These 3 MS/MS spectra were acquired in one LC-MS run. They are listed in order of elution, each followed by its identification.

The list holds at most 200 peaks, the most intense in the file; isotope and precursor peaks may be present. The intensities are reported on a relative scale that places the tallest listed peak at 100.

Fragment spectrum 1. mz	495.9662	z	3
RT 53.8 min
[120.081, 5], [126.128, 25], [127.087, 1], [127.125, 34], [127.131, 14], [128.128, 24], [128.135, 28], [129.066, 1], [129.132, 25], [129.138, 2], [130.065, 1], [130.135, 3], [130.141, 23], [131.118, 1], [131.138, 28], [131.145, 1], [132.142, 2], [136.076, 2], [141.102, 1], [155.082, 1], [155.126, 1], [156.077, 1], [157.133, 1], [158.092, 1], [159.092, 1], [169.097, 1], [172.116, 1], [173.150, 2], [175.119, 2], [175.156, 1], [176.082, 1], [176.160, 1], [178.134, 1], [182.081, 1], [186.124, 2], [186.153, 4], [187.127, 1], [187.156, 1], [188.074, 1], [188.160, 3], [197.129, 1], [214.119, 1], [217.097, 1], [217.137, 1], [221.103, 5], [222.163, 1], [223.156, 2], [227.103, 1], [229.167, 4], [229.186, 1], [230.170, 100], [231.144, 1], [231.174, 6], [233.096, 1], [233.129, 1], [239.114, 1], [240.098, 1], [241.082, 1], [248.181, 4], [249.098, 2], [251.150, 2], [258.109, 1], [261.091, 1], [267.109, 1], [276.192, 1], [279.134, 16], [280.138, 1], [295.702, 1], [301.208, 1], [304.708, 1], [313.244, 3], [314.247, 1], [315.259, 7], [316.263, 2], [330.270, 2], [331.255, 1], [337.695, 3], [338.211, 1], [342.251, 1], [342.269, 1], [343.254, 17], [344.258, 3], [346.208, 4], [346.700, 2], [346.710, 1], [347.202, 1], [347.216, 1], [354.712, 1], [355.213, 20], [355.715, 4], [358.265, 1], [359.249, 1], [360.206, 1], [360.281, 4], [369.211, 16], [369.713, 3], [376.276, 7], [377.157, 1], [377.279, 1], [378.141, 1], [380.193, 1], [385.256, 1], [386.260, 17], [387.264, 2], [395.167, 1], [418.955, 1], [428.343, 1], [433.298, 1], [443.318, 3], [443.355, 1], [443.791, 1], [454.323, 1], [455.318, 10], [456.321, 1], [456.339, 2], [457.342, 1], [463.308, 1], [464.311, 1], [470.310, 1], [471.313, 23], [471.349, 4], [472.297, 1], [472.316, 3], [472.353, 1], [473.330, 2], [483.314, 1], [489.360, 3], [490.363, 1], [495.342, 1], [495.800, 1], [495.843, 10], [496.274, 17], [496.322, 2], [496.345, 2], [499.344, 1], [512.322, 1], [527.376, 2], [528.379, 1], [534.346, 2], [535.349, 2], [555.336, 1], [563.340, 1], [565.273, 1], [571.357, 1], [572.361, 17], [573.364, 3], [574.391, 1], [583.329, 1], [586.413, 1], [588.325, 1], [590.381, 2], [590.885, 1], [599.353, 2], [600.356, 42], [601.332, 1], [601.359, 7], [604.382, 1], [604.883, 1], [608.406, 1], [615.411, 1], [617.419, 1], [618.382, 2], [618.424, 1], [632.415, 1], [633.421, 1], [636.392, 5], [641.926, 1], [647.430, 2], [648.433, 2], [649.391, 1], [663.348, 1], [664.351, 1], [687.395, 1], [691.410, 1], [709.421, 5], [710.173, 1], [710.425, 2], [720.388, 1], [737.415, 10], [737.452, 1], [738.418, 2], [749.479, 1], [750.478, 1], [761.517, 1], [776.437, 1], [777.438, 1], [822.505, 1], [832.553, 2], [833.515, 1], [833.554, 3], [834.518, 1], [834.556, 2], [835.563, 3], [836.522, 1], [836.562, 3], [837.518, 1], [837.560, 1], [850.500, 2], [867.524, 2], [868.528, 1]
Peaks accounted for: reporter at 126.128, reporter at 127.125, reporter at 127.131, reporter at 128.128, reporter at 128.135, reporter at 129.132, reporter at 129.138, reporter at 130.135, reporter at 130.141, reporter at 131.138, reporter at 131.145, reporter isotope at 132.142, Imm-Y at 136.076, y1+ at 182.081, cleaved tag at 230.170, cleaved tag isotope at 231.174, y2+ at 279.134, y2+ isotope at 280.138, a1+ at 315.259, a1+ isotope at 316.263, b1+ at 343.254, b1+ isotope at 344.258, b4-H2O++ at 360.206, b4++ at 369.211, b4++ isotope at 369.713, internal-QEH-H2O at 377.157, internal-EHL at 380.193, internal-QEH at 395.167, a2+ at 443.318, b2+ at 471.313, b2+ isotope at 472.316, a3+ at 572.361, a3+ isotope at 573.364, b3-NH3+ at 583.329, b3+ at 600.356, b3+ isotope at 601.359, b6++ at 604.382, b6++ isotope at 604.883, internal-HLK[TMT6plex] at 608.406, y3-H2O+ at 618.382, y3+ at 636.392, a4+ at 709.421, a4+ isotope at 710.425, b4-NH3+ at 720.388, b4+ at 737.415, internal-EHLK[TMT6plex] at 737.452, b4+ isotope at 738.418, y4+ at 749.479, y4+ isotope at 750.478, a5+ at 822.505, b5+ at 850.500
Rank 1: [TMT6plex]-LQEHLK[TMT6plex]PY (confidence 99%)
Mass error: +0.7 ppm | Intensity explained: 68% | Residues whose order the peaks leave open: none

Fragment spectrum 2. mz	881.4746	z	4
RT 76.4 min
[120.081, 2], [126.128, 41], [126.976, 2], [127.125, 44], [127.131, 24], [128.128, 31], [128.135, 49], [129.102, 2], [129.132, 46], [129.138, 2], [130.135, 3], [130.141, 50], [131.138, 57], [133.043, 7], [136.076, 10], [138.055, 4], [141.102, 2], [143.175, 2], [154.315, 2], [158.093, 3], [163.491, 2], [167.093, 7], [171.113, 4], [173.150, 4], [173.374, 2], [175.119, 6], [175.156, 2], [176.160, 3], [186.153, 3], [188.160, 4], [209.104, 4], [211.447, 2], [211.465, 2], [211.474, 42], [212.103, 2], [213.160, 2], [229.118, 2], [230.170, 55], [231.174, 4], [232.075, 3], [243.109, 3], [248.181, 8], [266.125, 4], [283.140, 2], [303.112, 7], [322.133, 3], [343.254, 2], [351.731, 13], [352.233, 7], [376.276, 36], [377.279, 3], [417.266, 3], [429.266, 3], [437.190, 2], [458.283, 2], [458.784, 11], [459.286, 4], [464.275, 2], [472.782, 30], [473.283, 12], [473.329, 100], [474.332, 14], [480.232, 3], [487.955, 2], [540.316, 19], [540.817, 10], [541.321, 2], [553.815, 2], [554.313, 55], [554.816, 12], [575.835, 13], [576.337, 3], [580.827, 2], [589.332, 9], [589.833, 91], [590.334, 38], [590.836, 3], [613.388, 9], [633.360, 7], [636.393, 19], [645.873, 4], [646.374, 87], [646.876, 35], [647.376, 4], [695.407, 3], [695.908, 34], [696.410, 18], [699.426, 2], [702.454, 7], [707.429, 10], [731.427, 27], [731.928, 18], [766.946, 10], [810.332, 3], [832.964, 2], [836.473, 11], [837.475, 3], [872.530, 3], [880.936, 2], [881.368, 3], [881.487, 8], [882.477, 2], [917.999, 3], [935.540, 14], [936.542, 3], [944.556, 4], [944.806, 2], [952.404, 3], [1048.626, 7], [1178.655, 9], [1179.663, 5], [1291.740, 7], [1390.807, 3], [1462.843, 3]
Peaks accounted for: reporter at 126.128, reporter at 127.125, reporter at 127.131, reporter at 128.128, reporter at 128.135, reporter at 129.132, reporter at 129.138, reporter at 130.135, reporter at 130.141, reporter at 131.138, Imm-C(cam) at 133.043, Imm-Y at 136.076, internal-VA at 171.113, internal-HA at 209.104, internal-LV at 213.160, internal-VE at 229.118, cleaved tag at 230.170, cleaved tag isotope at 231.174, internal-AC[Carbamidomethyl] at 232.075, internal-GGQ at 243.109, internal-GHA at 266.125, internal-AAC[Carbamidomethyl] at 303.112, b2++ at 351.731, b2++ isotope at 352.233, y1+ at 376.276, y1+ isotope at 377.279, b5++ at 472.782, b5++ isotope at 473.283, y2+ at 473.329, y2+ isotope at 474.332, b6++ at 554.313, b6++ isotope at 554.816, b7-H2O++ at 580.827, b7++ at 589.833, b7++ isotope at 590.334, b7++ 2nd isotope at 590.836, y3+ at 636.393, b8++ at 646.374, b8++ isotope at 646.876, b8++ 2nd isotope at 647.376, b9++ at 695.908, b9++ isotope at 696.410, b2+ at 702.454, y4+ at 707.429, b10++ at 731.427, b10++ isotope at 731.928, b11++ at 766.946, y5+ at 836.473, y5+ isotope at 837.475, b14++ at 917.999, y6+ at 935.540, y6+ isotope at 936.542, b5+ at 944.556, y7+ at 1048.626, b7+ at 1178.655, b7+ isotope at 1179.663, b8+ at 1291.740, b9+ at 1390.807
Rank 1: [TMT6plex]-K[TMT6plex]DGGQYALVAAC[Carbamidomethyl]AAGGQGHAMIVEAYPK[TMT6plex] as its M+2 isotope (confidence 98%)
Intensity explained: 82% | Residues whose order the peaks leave open: K1-D2, G3-Q5, C12-A14, G15-M21

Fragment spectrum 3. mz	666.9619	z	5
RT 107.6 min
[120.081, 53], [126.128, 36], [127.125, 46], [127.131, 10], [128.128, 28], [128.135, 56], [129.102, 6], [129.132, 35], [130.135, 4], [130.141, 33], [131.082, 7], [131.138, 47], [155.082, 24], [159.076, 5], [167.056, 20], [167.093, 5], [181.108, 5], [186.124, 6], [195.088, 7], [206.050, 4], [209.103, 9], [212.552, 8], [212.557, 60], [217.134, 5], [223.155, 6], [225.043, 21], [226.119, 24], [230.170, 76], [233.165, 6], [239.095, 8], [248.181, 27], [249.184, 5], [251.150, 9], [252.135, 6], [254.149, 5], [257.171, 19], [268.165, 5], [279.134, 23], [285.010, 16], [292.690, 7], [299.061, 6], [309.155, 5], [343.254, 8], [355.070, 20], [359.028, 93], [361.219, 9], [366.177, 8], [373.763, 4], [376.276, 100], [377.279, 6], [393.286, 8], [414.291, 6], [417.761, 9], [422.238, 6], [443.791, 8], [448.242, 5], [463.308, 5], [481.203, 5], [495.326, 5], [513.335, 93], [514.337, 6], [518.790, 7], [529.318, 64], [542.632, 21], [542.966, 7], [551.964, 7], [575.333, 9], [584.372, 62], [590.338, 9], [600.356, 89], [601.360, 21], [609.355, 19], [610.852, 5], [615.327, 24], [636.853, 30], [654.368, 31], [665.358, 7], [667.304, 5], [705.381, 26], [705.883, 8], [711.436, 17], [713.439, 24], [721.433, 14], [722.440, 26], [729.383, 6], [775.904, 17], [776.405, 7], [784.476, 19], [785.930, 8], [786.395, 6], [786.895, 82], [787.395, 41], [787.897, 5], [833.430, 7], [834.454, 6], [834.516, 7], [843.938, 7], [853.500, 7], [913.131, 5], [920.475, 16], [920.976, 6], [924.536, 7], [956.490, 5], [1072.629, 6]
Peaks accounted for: reporter at 126.128, reporter at 127.125, reporter at 127.131, reporter at 128.128, reporter at 128.135, reporter at 129.132, reporter at 130.135, reporter at 130.141, internal-AS-CO at 131.082, reporter at 131.138, internal-PG at 155.082, internal-AS at 159.076, internal-GH-CO at 167.093, internal-HA-CO at 181.108, internal-GH at 195.088, internal-HA at 209.103, internal-HL-CO at 223.155, internal-PGA at 226.119, cleaved tag at 230.170, internal-HL at 251.150, y2++ at 257.171, internal-LPG at 268.165, y3++ at 292.690, b1+ at 343.254, y4++ at 361.219, internal-DLH at 366.177, y1+ at 376.276, y1+ isotope at 377.279, b2+ at 414.291, y5++ at 417.761, y2-H2O+ at 495.326, y2+ at 513.335, y2+ isotope at 514.337, y7++ at 518.790, b3+ at 529.318, y8++ at 575.333, y3+ at 584.372, b4+ at 600.356, b4+ isotope at 601.360, y9++ at 610.852, y10++ at 654.368, b5+ at 713.439, y4+ at 721.433, b13++ at 729.383, b6+ at 784.476, b14++ at 786.895, b14++ isotope at 787.395, b14++ 2nd isotope at 787.897, y5+ at 834.516, b7-H2O+ at 853.500, b17++ at 920.475, b17++ isotope at 920.976, b8-H2O+ at 924.536
Rank 1: [TMT6plex]-IADALASAAGHLDDLPGALSALSDLHAHK[TMT6plex] and a sodium ion in place of a proton (+21.982 Da), position not fixed by the fragments (confidence 90%)

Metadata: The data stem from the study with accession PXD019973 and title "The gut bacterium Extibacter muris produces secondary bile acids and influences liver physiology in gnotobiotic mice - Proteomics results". Sample organism: Mus musculus. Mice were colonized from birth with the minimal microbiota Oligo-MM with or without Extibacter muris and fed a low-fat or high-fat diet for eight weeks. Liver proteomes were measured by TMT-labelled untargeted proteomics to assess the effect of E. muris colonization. Conditions of this sample: material: liver. Protein digestion was performed with trypsin. Instrument | Q Exactive HF.